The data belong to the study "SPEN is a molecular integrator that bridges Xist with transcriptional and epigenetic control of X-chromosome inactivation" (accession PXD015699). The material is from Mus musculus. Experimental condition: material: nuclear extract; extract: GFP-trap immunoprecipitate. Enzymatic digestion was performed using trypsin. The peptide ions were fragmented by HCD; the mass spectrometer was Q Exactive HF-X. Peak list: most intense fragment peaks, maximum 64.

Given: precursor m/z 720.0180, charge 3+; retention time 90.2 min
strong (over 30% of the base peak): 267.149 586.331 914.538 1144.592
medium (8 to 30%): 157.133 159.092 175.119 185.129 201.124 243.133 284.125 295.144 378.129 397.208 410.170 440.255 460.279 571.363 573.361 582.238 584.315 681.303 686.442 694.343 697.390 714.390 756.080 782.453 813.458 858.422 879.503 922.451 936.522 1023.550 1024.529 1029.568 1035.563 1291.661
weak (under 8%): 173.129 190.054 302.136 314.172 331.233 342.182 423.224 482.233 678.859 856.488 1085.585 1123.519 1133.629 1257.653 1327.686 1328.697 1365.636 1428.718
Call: ALEEPPEEEVLEVEAAFEK - good
Mods: none | Elemental formula: C96H148N20O36 | Precursor error: -2.0 ppm | Matched intensity: 11% | Backbone bonds with an ion: 8 of 18 | Neutral mass: 2157.032 Da | Order not fixed by the main ion series: A1-L2, P5-V10, E14-A16, F17-K19
Peak labels: 157.13 is a2, 185.13 is b2, 314.17 is b3, 397.21 is y7^2+, 423.22 is y3, 694.34 is y6, 858.42 is y15^2+, 922.45 is y8, 1123.52 is b10, 1365.64 is b12
Likely interfering peptide: FFDDPMLLELAK [z=2] - 295.14 is b2, 331.23 is y3, 410.17 is b3, 460.28 is y4, 573.36 is y5, 686.44 is y6, 914.54 is y8, 1029.57 is y9, 1144.59 is y10, 1291.66 is y11